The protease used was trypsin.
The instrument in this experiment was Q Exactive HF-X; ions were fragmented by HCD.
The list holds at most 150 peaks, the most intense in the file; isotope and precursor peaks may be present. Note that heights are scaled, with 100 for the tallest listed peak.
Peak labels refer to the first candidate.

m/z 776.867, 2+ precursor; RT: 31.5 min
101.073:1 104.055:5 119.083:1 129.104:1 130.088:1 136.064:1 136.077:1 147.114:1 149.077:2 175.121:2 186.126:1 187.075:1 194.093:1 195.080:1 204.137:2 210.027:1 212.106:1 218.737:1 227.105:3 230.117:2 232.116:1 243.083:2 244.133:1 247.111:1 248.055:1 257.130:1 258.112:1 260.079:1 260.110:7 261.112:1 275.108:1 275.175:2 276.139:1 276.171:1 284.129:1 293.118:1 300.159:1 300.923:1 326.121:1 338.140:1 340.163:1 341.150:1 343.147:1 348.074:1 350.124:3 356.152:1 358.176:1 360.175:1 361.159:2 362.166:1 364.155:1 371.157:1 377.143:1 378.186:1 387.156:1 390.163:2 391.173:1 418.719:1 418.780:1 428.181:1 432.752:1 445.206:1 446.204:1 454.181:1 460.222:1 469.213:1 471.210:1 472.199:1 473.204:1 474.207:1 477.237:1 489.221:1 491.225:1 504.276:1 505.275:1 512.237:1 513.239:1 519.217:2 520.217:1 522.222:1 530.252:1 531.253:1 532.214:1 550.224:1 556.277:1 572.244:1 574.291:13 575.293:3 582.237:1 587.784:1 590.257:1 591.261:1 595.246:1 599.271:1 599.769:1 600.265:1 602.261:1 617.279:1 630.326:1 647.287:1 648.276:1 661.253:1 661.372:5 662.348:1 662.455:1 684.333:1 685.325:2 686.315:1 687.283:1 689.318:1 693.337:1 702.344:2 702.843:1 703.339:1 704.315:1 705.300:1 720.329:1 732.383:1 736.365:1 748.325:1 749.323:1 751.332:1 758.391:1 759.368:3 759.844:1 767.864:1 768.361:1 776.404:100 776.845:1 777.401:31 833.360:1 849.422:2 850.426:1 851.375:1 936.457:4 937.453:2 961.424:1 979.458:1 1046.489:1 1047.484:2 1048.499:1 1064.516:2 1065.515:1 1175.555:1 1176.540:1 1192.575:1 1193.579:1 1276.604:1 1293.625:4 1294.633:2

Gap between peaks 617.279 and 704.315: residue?
Taking the difference yields 87.036, in agreement with serine (S), residue mass 87.032.

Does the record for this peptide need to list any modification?
No, none.

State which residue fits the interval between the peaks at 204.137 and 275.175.
The separation is 71.038, consistent with alanine (A) at residue mass 71.037.

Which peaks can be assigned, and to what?
147.114 y1 +K; 204.137 y2 +G; 275.175 y3 +A; 477.237 y5 +SD; 574.291 y6 +P; 702.344 y7 +Q; 849.422 y8 +F; 936.457 y9 +S; 1064.516 y10 +Q; 1192.575 y11 +Q; 1293.625 y12 +T; 260.110 b2 +MQ; 361.159 b3 +T; 489.221 b4 +Q; 617.279 b5 +Q; 704.315 b6 +S; 129.104 y1-H2O; 130.088 y1-NH3; 186.126 y2-H2O; 556.277 y6-H2O; 685.325 y7-NH3; 460.222 y9-NH3^2+; 1047.484 y10-NH3; 1175.555 y11-NH3; 587.784 y11-H2O^2+; 1276.604 y12-NH3; 243.083 b2-NH3; 343.147 b3-H2O; 471.210 b4-H2O; 599.271 b5-H2O; 687.283 b6-NH3; 961.424 b8-H2O; 232.116 a2; 767.864 prec-H2O^2+; 187.075 DA internal; 212.106 QT-H2O internal; 230.117 QT internal; 257.130 QQ internal; 276.139 FQ internal; 340.163 QTQ-H2O internal; 358.176 QTQ internal; 428.181 QPSD internal; 101.073 Q immonium; 104.055 M immonium; 261.112 b2 iso1; 362.166 b3 iso1; 575.293 y6 iso1; 768.361 prec-H2O^2+ iso1; 850.426 y8 iso1; 937.453 y9 iso1; 1065.515 y10 iso1; 1193.579 y11 iso1; 1294.633 y12 iso1

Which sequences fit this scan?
{"MQTQQSFQPSDAGK": 0.99}